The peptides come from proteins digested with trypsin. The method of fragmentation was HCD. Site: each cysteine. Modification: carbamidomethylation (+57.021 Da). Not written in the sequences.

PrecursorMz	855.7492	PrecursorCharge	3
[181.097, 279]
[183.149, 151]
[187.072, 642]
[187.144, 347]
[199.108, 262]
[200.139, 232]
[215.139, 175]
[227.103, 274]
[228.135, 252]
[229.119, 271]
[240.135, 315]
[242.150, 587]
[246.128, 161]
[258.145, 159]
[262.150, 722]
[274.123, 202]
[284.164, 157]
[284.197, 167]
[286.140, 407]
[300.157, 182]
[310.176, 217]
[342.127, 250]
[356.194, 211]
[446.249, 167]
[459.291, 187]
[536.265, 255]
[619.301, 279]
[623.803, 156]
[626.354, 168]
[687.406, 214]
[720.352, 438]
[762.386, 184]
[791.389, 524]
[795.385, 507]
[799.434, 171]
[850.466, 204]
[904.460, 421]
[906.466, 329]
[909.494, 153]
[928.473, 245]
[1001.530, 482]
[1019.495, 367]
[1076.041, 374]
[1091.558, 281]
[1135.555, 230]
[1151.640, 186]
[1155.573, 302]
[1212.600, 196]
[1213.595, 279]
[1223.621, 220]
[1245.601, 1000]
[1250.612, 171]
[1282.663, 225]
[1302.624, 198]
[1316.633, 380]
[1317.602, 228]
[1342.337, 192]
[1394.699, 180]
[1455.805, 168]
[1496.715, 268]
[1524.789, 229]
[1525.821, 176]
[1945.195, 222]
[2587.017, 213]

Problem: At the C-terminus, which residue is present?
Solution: The residue is arginine (R).

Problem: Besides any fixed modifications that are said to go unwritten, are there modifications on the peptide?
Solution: No, there is none to report.

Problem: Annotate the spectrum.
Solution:
ion	m/z
y2 +SR	262.150
y5 +ELD	619.301
y6 +T	720.352
y7 +A	791.389
y8 +L	904.460
y9 +D	1019.495
y11 +PE	1245.601
y12 +A	1316.633
y19(2+)	1076.041
b2 +EG	187.072
b3 +V	286.140
b12-H2O	1302.624
a3	258.145
int. DLA	300.157
int. PED	342.127
int. PIMGH	536.265

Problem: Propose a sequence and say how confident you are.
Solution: {"EGVEPIMGHWLAPEDLATELDSR": "high, 99%"}

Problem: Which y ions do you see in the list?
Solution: y2, y5, y6, y7, y8, y9, y11, y12 and y19.

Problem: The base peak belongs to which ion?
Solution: m/z 1245.601 = y11; the last 11 residues (PEDLATELDSR), charge 1+.